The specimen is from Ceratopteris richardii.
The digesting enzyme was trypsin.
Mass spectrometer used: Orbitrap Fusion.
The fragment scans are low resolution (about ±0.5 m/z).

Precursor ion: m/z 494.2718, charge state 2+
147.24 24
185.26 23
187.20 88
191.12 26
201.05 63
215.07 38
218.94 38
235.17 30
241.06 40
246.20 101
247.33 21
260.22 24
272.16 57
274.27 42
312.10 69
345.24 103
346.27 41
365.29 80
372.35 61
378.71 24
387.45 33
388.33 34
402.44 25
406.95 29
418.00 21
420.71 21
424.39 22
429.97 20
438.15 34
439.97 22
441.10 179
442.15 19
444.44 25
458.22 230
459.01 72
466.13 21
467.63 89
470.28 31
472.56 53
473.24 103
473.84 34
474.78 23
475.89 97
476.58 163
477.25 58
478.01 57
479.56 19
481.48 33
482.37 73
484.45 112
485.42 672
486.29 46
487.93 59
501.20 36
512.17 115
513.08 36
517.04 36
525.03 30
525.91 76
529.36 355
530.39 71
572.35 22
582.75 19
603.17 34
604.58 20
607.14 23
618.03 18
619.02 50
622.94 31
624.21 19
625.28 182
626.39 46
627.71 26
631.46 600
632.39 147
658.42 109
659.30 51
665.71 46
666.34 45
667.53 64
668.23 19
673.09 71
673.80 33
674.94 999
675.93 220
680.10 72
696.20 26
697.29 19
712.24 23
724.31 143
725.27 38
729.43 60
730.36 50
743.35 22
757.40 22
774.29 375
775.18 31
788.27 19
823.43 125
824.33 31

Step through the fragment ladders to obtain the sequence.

The precursor sits at m/z 494.2718 with charge 2+, so the neutral mass is 986.529 Da.

y ladder as read from the C-terminus, with water plus a proton (19.018) as the base:
y2 246.20: +227.18 = a mass that would fit A + R, or K/Q + V, or L/I + N
y3 345.24: +99.04 = V
y4 458.22: +112.98 = L/I
y5 529.36: +71.14 = A
y6 658.42: +129.06 = E
y7 729.43: +71.01 = A
Subtract the last y ion from the whole peptide (MH+): 258.11 = tentatively E + E

Putting the steps together: <258.11>AEALV<227.18>. This is not a full sequence. I and L are not distinguished.

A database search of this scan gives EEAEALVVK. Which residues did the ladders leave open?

EE weighs 258.085, for the gap of 258.11.
VK weighs 227.163, for the gap of 227.18.
Total: 986.528 Da calculated, 986.529 Da from the precursor.

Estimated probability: 0.99
Peaks accounted for:
p-H2O++ 485.42
y5 529.36
y4 458.22
b6-H2O 625.28
b4-H2O 441.10
b7-H2O 724.31
b8-H2O 823.43
b5-H2O 512.17
y6 658.42
y3 345.24
y2 246.20
y5 13C 530.39
b3-H2O 312.10
y7 729.43
y6 13C 659.30
b6-H2O 13C 626.39
b2-H2O 241.06
b7-H2O 13C 725.27
b5-H2O 13C 513.08
b8-H2O 13C 824.33